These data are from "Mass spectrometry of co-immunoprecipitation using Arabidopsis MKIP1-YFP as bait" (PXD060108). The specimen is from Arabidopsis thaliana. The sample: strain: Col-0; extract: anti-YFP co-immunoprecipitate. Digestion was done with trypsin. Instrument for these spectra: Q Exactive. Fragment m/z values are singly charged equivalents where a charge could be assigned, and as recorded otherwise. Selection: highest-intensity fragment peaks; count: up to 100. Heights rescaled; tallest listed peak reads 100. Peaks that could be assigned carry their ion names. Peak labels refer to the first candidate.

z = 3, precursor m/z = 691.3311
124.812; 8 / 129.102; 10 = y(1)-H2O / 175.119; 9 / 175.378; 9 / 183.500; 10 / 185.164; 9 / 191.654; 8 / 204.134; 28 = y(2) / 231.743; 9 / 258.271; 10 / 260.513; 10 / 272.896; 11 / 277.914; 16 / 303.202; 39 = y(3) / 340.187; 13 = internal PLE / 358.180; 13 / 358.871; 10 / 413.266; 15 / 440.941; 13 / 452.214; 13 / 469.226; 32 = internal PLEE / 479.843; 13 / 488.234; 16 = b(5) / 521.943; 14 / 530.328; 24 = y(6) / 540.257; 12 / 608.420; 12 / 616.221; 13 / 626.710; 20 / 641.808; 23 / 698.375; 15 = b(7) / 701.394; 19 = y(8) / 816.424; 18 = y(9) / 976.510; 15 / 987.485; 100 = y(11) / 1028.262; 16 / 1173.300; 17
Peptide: LSESAPLEEEGNDGNGAVVGK (90%)
Modifications: none | Formula: C85H138N24O36 | Monoisotopic mass: 2070.9706 Da | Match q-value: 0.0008 | Measured neutral mass: 2070.971 Da